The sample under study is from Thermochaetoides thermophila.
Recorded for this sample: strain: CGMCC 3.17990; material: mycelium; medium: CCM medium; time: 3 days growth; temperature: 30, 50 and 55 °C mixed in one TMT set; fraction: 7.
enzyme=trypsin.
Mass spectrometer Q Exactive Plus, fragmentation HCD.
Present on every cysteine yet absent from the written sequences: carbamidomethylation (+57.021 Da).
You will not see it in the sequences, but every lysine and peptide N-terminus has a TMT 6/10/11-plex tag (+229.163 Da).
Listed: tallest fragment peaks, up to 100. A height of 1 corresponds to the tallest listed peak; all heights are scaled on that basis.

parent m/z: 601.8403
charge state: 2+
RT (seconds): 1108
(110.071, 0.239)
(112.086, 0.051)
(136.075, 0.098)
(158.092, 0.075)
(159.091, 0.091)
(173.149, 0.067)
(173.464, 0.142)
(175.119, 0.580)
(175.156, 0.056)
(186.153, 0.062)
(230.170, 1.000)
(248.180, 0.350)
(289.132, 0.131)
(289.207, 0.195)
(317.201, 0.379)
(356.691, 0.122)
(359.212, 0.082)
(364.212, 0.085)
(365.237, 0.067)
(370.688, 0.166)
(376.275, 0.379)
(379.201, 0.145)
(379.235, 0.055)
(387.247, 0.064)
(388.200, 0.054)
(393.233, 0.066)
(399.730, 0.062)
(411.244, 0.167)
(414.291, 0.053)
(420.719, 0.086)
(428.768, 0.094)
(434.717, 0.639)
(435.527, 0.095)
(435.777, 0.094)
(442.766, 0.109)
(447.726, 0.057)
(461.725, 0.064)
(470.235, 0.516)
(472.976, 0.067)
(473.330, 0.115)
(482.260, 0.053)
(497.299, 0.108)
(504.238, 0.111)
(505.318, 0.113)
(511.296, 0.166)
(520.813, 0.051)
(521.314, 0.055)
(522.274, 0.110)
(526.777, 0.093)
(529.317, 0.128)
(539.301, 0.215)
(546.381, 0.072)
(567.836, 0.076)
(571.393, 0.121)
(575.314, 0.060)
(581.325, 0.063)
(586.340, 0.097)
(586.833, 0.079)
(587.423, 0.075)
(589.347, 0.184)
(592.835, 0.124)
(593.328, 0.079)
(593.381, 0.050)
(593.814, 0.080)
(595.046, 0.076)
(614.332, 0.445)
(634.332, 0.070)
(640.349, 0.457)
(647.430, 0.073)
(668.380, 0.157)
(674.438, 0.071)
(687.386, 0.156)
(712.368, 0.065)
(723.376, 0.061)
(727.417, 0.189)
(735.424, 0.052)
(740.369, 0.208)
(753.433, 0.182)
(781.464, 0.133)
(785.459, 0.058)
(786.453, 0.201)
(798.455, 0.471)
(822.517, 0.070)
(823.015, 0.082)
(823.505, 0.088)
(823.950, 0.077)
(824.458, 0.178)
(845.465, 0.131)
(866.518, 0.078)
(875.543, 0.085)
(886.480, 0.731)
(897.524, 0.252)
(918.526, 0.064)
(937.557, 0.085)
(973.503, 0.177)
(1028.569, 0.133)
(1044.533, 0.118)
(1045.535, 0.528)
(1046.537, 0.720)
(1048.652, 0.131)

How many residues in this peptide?
Length: 9 residues.

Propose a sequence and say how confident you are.
SPAEIAVMR (high)

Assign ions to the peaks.
175.119 (y1), 589.347 (y5), 886.480 (y8), 317.201 (b1), 614.332 (b4), 727.417 (b5), 798.455 (b6), 897.524 (b7), 1028.569 (b8), 158.092 (y1-NH3), 289.132 (y2-NH3), 388.200 (y3-NH3), 289.207 (a1), 586.340 (a4), 592.835 (parent-H2O^2+), 593.328 (parent-NH3^2+), 482.260 (int(PAEIA)), 581.325 (int(PAEIAV)), 112.086 (imm(R-NH3)), 230.170 (tag ion)